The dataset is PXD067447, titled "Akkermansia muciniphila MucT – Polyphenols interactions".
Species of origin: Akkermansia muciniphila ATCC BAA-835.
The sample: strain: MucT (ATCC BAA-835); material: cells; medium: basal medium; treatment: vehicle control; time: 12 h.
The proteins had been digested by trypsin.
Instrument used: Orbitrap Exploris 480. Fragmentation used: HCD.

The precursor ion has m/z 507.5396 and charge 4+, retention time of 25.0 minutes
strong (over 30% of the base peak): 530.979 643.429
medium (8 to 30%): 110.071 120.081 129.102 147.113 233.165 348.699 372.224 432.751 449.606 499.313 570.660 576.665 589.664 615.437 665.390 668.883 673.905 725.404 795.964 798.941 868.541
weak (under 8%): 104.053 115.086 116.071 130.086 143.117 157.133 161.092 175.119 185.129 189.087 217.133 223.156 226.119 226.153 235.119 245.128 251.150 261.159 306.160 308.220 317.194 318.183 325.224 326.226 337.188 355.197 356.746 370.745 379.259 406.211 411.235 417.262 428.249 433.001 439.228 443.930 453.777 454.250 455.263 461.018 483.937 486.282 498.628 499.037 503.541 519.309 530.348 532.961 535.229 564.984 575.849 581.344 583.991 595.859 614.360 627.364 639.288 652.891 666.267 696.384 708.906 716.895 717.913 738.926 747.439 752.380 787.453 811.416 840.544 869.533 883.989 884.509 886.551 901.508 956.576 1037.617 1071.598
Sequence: FLGLFGIRPSKN(deam)NKHAAR
Estimated probability: 95%
Mods: deamidation on N12
Precursor error: +3.4 ppm
Intensity explained: 25%
Backbone bonds with an ion: 10 of 17
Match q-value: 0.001
Taxon: Akkermansia muciniphila
Order taken from the database: G6-K11, N13-K14
Annotated peaks: immonium H = 110.07, immonium F = 120.08, y1 = 175.12, a2 = 233.17, b2 = 261.16, y3 = 317.19, b3 = 318.18, y6++ = 348.70, y7++ = 406.21, y4 = 454.25, y13+++ = 483.94, y14+++ = 532.96, y15+++ = 570.66, y16+++ = 589.66, y17+++ = 627.36, y6 = 696.38, y13-NH3++ = 716.90, y13++ = 725.40, b14++ = 787.45, y14++ = 798.94, y7 = 811.42, y16++ = 883.99, b10-NH3 = 1071.60